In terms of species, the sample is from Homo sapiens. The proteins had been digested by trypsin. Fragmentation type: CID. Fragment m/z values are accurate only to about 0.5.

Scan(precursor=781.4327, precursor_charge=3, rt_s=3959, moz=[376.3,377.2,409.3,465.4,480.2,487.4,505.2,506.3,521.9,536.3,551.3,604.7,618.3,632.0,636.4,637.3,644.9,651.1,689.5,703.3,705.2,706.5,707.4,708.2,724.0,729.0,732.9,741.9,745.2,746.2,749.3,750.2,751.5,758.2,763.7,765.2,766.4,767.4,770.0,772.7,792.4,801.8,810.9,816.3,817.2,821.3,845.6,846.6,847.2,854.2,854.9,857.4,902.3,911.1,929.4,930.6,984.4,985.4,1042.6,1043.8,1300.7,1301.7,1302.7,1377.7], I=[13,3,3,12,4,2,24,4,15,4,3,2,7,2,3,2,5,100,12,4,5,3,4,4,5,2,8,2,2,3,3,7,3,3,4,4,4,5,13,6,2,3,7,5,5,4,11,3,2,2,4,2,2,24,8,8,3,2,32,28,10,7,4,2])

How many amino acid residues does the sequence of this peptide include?
Length: 18 residues.

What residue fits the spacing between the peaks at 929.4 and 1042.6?
A difference of 113.2 is observed; it matches leucine or isoleucine (L/I), residue mass 113.1.

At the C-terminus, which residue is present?
Lysine [K].

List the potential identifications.
#1 (tmt)-SGEEALIIPPDAVAVDC(cam)K(tmt) | 99%

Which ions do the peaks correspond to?
376.3 [y1], 536.3 [y2], 750.2 [y4], 821.3 [y5], 1300.7 [y10], 707.4 [y11^2], 703.3 [b5], 816.3 [b6], 929.4 [b7], 465.4 [b7^2], 1042.6 [b8], 521.9 [b8^2], 651.1 [y3 or y10^2], 377.2 [y1 iso1], 1301.7 [y10 iso1]

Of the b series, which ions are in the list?
b5, b6, b7 and b8.